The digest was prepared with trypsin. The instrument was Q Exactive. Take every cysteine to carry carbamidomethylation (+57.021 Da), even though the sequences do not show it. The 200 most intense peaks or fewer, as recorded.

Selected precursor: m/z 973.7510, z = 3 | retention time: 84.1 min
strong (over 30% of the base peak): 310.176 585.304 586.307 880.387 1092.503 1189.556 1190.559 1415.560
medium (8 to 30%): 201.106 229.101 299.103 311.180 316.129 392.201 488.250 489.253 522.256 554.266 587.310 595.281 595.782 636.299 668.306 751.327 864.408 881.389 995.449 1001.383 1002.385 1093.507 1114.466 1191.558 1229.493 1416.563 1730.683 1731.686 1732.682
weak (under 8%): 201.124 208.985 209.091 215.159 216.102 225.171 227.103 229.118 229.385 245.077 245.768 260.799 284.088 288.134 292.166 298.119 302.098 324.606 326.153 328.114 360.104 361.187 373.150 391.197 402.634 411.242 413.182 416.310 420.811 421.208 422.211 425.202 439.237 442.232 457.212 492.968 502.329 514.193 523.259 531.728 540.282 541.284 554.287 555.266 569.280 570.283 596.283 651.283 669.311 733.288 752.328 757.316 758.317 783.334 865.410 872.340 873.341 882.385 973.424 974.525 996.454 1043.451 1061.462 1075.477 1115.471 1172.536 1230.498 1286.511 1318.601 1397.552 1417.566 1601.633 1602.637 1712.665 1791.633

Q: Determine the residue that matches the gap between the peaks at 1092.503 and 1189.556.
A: Measured gap 97.053 versus residue mass 97.053: a match to proline (P).

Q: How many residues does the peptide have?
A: 24 amino acid residues.

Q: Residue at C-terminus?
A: Lysine, i.e. K.

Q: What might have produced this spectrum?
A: KPDDWDDEIDGEWEPPMIDNPDYK
Confidence: 99%

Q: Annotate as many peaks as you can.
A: internal-PM-CO = 201.106; internal-ID-CO = 201.124; internal-EP-H2O = 209.091; internal-EP = 227.103; internal-PM = 229.101; internal-ID = 229.118; internal-DE = 245.077; internal-DGE-H2O = 284.088; internal-EW-CO = 288.134; y2-H2O = 292.166; internal-EW-H2O = 298.119; internal-DGE = 302.098; y2 = 310.176; y2 13C = 311.180; internal-EW = 316.129; internal-PPM = 326.153; internal-PDD = 328.114; internal-DDE = 360.104; internal-GEW = 373.150; internal-WEP = 413.182; y3 = 425.202; internal-PPMI = 439.237; internal-PMID = 457.212; internal-PDDW = 514.193; y4 = 522.256; y4 13C = 523.259; internal-PPMID = 554.266; internal-PPMID 13C = 555.266; y10 2+ = 595.281; y10 2+ 13C = 595.782; y10 2+ 13C2 = 596.283; y5 = 636.299; y11-NH3 2+ = 651.283; internal-PPMIDN = 668.306; internal-PPMIDN 13C = 669.311; y6 = 751.327; y6 13C = 752.328; b6 = 757.316; b6 13C = 758.317; y7 = 864.408; y7 13C = 865.410; b7 = 872.340; b7 13C = 873.341; y8 = 995.449; y8 13C = 996.454; b8 = 1001.383; b8 13C = 1002.385; y9-NH3 = 1075.477; y9 = 1092.503; y9 13C = 1093.507; b9 = 1114.466; b9 13C = 1115.471; y10-NH3 = 1172.536; y10 = 1189.556; y10 13C = 1190.559; y10 13C2 = 1191.558; b10 = 1229.493; b10 13C = 1230.498; b11 = 1286.511; y11 = 1318.601; b12-H2O = 1397.552; b12 = 1415.560; b12 13C = 1416.563; b12 13C2 = 1417.566; b13 = 1601.633; b13 13C = 1602.637; b14-H2O = 1712.665; b14 = 1730.683; b14 13C = 1731.686; b14 13C2 = 1732.682

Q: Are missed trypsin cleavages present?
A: Missed cleavages: none.